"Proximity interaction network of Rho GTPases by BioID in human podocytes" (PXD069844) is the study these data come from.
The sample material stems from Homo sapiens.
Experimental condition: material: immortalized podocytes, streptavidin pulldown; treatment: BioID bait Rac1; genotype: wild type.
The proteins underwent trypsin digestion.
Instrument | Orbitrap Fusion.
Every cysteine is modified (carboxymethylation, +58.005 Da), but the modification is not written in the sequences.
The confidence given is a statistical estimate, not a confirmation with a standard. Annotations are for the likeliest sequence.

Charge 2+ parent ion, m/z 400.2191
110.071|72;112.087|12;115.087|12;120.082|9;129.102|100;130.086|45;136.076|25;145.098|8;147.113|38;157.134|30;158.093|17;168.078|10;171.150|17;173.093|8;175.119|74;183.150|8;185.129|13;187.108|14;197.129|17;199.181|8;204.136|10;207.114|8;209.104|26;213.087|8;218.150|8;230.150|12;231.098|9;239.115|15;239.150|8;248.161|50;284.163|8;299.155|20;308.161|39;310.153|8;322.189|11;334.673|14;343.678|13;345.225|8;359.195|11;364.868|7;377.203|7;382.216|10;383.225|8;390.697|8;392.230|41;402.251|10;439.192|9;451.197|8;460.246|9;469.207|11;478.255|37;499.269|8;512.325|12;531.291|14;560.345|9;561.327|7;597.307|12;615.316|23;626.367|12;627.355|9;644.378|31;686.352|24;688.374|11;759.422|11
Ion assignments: 147.113 [y1 +K], 248.161 [y2 +T], 377.203 [y3 +E], 478.255 [y4 +T], 615.316 [y5 +H], 308.161 [y5++], 686.352 [y6 +A], 343.678 [y6++], 185.129 [b2 +IA], 322.189 [b3 +H], 129.102 [y1-H2O], 130.086 [y1-NH3], 230.150 [y2-H2O], 359.195 [y3-H2O], 460.246 [y4-H2O], 597.307 [y5-H2O], 299.155 [y5-H2O++], 334.673 [y6-H2O++], 157.134 [a2], 209.104 [internal-AH], 213.087 [internal-TE-H2O], 231.098 [internal-TE], 239.115 [internal-HT], 310.153 [internal-AHT], 439.192 [internal-AHTE], 469.207 [internal-HTET], 110.071 [immonium H]
Match: IAHTETK - almost certain, 99%
Chemical formula: C34H58N10O12
Monoisotopic mass: 798.4236 Da
Precursor mass error: +0.1 ppm
Backbone bonds with an ion: 6 of 6
Protein match: Disco-interacting protein 2 homolog A (DIP2A, Q14689)
Location: 1372-1378
Organism: Homo sapiens
Termini: one end was not made by the enzyme